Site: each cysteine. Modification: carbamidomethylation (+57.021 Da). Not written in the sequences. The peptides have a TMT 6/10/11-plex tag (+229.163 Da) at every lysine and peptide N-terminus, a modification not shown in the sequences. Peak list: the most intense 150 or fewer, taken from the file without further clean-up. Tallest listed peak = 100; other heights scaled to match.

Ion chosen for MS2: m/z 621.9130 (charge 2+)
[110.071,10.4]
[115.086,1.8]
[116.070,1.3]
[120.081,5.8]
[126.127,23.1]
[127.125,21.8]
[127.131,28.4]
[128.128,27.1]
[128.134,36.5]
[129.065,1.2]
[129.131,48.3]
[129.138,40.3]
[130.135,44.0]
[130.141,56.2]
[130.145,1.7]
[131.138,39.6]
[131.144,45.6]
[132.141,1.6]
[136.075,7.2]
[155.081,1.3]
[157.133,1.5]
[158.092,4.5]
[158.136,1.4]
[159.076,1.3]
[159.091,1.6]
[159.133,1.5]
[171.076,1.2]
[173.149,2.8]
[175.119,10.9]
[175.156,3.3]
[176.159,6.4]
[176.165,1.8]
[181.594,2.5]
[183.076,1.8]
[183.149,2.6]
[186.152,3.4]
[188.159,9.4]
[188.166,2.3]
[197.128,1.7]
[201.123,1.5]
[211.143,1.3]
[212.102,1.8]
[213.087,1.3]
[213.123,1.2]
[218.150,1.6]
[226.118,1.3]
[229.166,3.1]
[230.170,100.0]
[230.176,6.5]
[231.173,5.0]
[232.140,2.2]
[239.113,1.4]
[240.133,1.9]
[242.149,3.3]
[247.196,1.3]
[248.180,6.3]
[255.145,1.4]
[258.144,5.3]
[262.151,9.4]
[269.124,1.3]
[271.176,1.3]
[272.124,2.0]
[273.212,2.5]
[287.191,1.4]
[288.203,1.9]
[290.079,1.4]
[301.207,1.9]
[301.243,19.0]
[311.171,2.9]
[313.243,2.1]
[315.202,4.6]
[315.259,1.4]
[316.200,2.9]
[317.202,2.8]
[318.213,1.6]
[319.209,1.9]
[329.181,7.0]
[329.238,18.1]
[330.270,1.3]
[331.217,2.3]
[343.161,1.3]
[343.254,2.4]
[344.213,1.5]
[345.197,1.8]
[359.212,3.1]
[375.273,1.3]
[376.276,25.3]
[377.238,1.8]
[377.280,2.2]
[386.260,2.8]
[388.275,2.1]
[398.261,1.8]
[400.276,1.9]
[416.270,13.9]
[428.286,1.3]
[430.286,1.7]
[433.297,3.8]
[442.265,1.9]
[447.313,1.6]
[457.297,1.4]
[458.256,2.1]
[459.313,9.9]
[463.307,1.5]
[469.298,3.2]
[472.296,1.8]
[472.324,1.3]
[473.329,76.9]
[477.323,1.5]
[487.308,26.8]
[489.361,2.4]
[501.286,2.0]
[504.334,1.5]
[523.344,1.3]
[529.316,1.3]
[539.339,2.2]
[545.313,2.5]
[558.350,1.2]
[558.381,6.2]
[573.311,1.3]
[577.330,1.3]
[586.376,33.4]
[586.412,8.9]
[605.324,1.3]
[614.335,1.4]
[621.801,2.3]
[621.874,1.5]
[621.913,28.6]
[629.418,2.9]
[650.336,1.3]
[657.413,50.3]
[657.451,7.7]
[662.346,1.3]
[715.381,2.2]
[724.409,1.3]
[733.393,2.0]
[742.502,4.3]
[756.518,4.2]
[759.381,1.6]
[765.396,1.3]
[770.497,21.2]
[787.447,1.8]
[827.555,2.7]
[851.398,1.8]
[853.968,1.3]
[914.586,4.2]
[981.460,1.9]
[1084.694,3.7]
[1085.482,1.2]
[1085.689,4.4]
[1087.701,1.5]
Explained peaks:
* 230.170 = cleaved tag
* 473.329 = y2
* 130.141 = reporter ion
* 657.413 = b5
* 129.131 = reporter ion
* 131.144 = reporter ion
* 130.135 = reporter ion
* 129.138 = reporter ion
* 131.138 = reporter ion
* 128.134 = reporter ion
* 586.376 = b4
* 621.913 = precursor++
* 127.131 = reporter ion
* 128.128 = reporter ion
* 487.308 = b3
* 376.276 = y1
* 126.127 = reporter ion
* 127.125 = reporter ion
* 770.497 = b6
* 301.243 = a1
* 329.238 = b1
* 416.270 = b2
* 459.313 = a3
* 586.412 = y3
* 657.451 = y4
* 329.181 = int. SAVA
* 558.381 = a4
* 258.144 = int. SAV
* 231.173 = cleaved tag 13C
* 742.502 = a6
* 914.586 = y7
* 756.518 = y5
* 242.149 = int. AVA
* 469.298 = b3-H2O
* 629.418 = a5
* 827.555 = y6
* 183.149 = int. LP-CO
* 377.280 = y1 13C
* 388.275 = a2
* 240.133 = int. SAV-H2O
* 398.261 = b2-H2O
* 130.145 = reporter ion
* 132.141 = reporter ion 13C
* 159.076 = int. SA
* 211.143 = int. LP
First choice: VSAVALPK, 99%
Formula: C52[13C]8H105N11[15N]2O14
Theoretical neutral mass: 1241.8113 Da
Error: +0.1 ppm
Intensity explained: 78%
Protein's organism: Sus scrofa
Neutral mass: 1241.811 Da
Order not fixed by the main ion series: none

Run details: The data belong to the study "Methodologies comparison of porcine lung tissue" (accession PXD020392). The sample comes from Sus scrofa domesticus. The study compares lung proteomes of control pigs and pigs that breathed hydrogen sulfide, using this as a test case for MS2, SPS-MS3 and real-time-search MS3 acquisition of TMT-labelled peptides. All conditions are pooled in one TMT 11-plex, so each run holds a mix of control and H2S samples and differs only in acquisition method. Conditions of this sample: material: lung tissue; tmt mix: control and hydrogen sulfide inhalation lung samples; fraction: fraction 4. Digestion: trypsin. Which instrument and fragmentation? Orbitrap Fusion Lumos and HCD.